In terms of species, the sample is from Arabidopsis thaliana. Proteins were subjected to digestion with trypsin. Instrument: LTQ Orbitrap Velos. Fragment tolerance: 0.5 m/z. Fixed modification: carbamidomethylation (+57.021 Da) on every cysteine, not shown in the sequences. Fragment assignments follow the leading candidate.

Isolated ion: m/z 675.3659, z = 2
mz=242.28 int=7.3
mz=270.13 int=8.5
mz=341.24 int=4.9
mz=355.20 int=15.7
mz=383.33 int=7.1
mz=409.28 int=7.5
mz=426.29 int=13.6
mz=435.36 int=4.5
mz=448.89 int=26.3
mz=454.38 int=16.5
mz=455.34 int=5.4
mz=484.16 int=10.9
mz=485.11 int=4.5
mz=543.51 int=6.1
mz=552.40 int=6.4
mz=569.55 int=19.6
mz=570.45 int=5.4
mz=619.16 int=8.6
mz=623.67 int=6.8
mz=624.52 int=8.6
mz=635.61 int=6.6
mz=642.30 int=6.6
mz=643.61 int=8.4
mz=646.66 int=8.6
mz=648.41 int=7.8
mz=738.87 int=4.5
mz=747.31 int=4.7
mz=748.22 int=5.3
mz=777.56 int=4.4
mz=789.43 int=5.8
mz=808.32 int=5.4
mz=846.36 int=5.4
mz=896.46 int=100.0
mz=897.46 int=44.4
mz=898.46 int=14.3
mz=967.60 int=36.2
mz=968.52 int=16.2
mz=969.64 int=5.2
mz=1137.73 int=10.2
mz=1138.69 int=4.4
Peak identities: y8 896.46; y8²⁺ 448.89; y9 967.60; y9²⁺ 484.16; y11 1137.73; y11²⁺ 569.55; y12²⁺ 619.16; b3 270.13; b4 383.33; b5 454.38; a3 242.28; a4 355.20; a5 426.29; b5 13C 455.34; y8 13C 897.46; y9 13C 968.52; y11 13C 1138.69
Assignment: LVGLAPLM[+15.9949]GSYGR [0.90]
Modifications: oxidation on M8
Chemical formula: C60H100N16O17S
Theoretical neutral mass: 1348.7173 Da
Precursor error: -0.0 ppm
Share of listed intensity explained: 70%
Bond coverage: 5 of 12
Observed mass: 1348.717 Da